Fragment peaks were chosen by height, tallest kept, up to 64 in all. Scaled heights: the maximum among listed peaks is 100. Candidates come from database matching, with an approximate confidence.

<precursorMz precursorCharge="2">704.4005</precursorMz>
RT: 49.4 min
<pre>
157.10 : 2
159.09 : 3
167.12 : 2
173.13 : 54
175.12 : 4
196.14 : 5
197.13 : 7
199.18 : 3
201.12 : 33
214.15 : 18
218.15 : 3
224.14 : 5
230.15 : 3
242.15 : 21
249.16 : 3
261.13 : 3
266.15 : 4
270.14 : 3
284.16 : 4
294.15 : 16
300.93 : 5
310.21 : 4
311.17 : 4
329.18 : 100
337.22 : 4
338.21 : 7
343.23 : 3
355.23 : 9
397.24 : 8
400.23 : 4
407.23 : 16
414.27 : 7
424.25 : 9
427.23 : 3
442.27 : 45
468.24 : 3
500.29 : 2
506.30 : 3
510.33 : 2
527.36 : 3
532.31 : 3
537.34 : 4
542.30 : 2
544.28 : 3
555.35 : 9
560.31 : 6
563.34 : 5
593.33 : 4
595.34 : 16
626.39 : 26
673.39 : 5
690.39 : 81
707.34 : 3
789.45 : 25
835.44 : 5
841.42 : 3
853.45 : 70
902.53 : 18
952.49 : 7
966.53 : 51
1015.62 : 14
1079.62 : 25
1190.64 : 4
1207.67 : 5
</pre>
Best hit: SIQIIYPSVIM(ox)K
Reliability: 0.99
Also possible: none in contention
Precursor error: +1.5 ppm
Share of listed intensity explained: 87%
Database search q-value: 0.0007
Observed mass: 1406.786 Da
Explained peaks:
m/z 173.13: a2+
m/z 201.12: b2+
m/z 214.15: internal IQ-CO
m/z 230.15: y2-CH4SO+
m/z 242.15: internal IQ
m/z 261.13: internal YP
m/z 266.15: internal PSV-H2O
m/z 284.16: internal PSV
m/z 294.15: y2+
m/z 311.17: b3-H2O+
m/z 329.18: b3+
m/z 343.23: y3-CH4SO+
m/z 355.23: internal IQI
m/z 397.24: internal PSVI
m/z 407.23: y3+
m/z 414.27: a4+
m/z 424.25: b4-H2O+
m/z 427.23: y7++
m/z 442.27: b4+
m/z 506.30: y4+
m/z 527.36: a5+
m/z 537.34: b5-H2O+
m/z 544.28: internal PSVIM(ox)
m/z 555.35: b5+
m/z 593.33: y5+
m/z 595.34: y10-H2O++
m/z 626.39: y6-CH4SO+
m/z 690.39: y6+
m/z 789.45: y7-CH4SO+
m/z 835.44: y7-H2O+
m/z 853.45: y7+
m/z 902.53: y8-CH4SO+
m/z 966.53: y8+
m/z 1015.62: y9-CH4SO+
m/z 1079.62: y9+
m/z 1190.64: y10-NH3+
m/z 1207.67: y10+

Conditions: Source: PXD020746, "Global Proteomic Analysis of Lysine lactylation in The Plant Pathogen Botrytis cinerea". Experimental condition: organism: Botrytis cinerea; strain: B05.10; material: mycelium; genotype: wild type; medium: YEPD; extract: anti-lactyllysine enriched tryptic peptides. Proteins were cut into peptides with trypsin. Fragmentation by HCD; spectra measured on Q Exactive HF.